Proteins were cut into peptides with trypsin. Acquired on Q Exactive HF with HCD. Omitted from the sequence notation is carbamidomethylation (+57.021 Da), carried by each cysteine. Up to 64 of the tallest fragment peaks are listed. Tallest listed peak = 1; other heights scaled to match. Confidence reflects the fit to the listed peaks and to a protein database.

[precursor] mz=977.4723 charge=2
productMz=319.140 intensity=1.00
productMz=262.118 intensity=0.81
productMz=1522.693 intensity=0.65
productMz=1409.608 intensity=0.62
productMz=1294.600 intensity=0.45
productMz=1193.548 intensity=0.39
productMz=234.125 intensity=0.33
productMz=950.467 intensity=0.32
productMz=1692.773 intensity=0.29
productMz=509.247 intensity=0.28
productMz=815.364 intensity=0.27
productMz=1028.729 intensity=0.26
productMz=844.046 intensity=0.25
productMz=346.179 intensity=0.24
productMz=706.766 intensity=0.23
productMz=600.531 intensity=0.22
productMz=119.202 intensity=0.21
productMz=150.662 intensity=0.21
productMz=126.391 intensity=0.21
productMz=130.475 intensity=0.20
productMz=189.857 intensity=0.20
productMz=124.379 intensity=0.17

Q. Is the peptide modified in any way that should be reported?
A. No modifications to list.

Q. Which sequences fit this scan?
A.
1. NFGLLDTNENVDIYNGR (confident)

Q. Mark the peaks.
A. a2 = 234.125 | b2 = 262.118 | b3 = 319.140 | y3 = 346.179 | y4 = 509.247 | y8 = 950.467 | y10 = 1193.548 | y11 = 1294.600 | y12 = 1409.608 | y13 = 1522.693

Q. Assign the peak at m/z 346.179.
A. The ion observed at m/z 346.179 is y3. It represents the last 3 residues (NGR), charge 1+.

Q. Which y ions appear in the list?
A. y3, y4, y8, y10, y11, y12 and y13.